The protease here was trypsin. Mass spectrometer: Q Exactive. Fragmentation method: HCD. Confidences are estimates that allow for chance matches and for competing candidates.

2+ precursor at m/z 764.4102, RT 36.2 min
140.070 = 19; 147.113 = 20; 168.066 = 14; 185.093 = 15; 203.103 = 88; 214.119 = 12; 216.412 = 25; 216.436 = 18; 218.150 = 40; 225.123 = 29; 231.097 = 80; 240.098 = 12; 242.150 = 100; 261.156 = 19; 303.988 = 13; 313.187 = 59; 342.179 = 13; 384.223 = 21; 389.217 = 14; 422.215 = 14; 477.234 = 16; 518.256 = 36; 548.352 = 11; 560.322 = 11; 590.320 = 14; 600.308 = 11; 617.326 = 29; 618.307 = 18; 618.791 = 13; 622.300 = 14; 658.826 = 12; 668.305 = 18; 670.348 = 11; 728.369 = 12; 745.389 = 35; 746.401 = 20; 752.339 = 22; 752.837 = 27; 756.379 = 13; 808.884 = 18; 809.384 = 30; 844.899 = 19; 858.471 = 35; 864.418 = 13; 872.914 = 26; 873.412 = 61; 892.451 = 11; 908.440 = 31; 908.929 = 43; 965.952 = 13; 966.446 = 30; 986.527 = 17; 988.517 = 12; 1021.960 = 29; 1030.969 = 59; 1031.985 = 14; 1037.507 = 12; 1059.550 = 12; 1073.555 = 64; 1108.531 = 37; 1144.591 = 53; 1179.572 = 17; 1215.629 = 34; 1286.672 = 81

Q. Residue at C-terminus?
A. Lysine, K.

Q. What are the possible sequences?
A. LQAAASQLQVEQNK
Confidence in the match: 0.99
Other contenders: none

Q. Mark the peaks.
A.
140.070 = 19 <?>; 147.113 = 20 <y1>; 168.066 = 14 <?>; 185.093 = 15 <?>; 203.103 = 88 <?>; 214.119 = 12 <int. AAA>; 216.412 = 25 <?>; 216.436 = 18 <?>; 218.150 = 40 <?>; 225.123 = 29 <b2-17>; 231.097 = 80 <?>; 240.098 = 12 <?>; 242.150 = 100 <b2>; 261.156 = 19 <y2>; 303.988 = 13 <?>; 313.187 = 59 <b3>; 342.179 = 13 <int. QAAA>; 384.223 = 21 <b4>; 389.217 = 14 <y3>; 422.215 = 14 <?>; 477.234 = 16 <?>; 518.256 = 36 <y4>; 548.352 = 11 <?>; 560.322 = 11 <?>; 590.320 = 14 <?>; 600.308 = 11 <?>; 617.326 = 29 <y5>; 618.307 = 18 <?>; 618.791 = 13 <?>; 622.300 = 14 <?>; 658.826 = 12 <?>; 668.305 = 18 <?>; 670.348 = 11 <b7>; 728.369 = 12 <?>; 745.389 = 35 <y6>; 746.401 = 20 <?>; 752.339 = 22 <?>; 752.837 = 27 <?>; 756.379 = 13 <?>; 808.884 = 18 <?>; 809.384 = 30 <?>; 844.899 = 19 <?>; 858.471 = 35 <y7>; 864.418 = 13 <?>; 872.914 = 26 <?>; 873.412 = 61 <?>; 892.451 = 11 <?>; 908.440 = 31 <?>; 908.929 = 43 <?>; 965.952 = 13 <?>; 966.446 = 30 <?>; 986.527 = 17 <y8>; 988.517 = 12 <?>; 1021.960 = 29 <?>; 1030.969 = 59 <?>; 1031.985 = 14 <?>; 1037.507 = 12 <?>; 1059.550 = 12 <?>; 1073.555 = 64 <y9>; 1108.531 = 37 <?>; 1144.591 = 53 <y10>; 1179.572 = 17 <?>; 1215.629 = 34 <y11>; 1286.672 = 81 <y12>

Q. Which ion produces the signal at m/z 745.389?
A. m/z: 745.389 | Ion: y6 | Description: the last 6 residues (QVEQNK), charge 1+

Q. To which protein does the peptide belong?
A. Filamin A interacting protein 1 like (FILIP1L, F1MJB0), residues 515 to 528.

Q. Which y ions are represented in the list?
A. y1, y2, y3, y4, y5, y6, y7, y8, y9, y10, y11 and y12.